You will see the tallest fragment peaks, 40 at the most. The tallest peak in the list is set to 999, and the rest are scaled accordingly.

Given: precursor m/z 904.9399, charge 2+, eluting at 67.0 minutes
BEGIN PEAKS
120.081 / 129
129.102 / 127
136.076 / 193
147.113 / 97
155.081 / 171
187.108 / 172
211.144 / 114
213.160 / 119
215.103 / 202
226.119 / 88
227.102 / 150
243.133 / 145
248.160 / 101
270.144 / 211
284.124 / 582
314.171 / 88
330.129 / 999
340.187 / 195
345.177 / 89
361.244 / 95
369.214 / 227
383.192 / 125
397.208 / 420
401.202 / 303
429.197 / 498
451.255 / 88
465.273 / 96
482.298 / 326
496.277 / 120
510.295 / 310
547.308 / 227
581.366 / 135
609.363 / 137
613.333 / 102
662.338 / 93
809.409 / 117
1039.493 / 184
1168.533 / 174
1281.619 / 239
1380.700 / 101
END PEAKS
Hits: {"VDDVVLETEFDGEITK": "high"}
Mods: none; Chemical formula: C79H125N17O31; Theoretical neutral mass: 1807.8727 Da; Intensity explained: 52%; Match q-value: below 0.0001; Source protein: V-type proton ATPase catalytic subunit A isoform 2 (Vha68-2, Q27331); Residues: 184-199
Interpreted peaks: 330.129 is b3 | 429.197 is b4 | 401.202 is a4 | 1281.619 is y11 | 547.308 is y5 | 215.103 is b2 | 1039.493 is y9 | 1168.533 is y10 | 187.108 is a2 | 243.133 is int. LE | 120.081 is immonium F | 129.102 is y1-H2O | 213.160 is int. VL | 809.409 is y7 | 1380.700 is y12 | 248.160 is y2 | 147.113 is y1 | 361.244 is y3 | 662.338 is y6 | 314.171 is int. DVV

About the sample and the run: In terms of species, the sample is from Drosophila melanogaster. Digestion: trypsin. The instrument in this experiment was Q Exactive; ions were fragmented by HCD.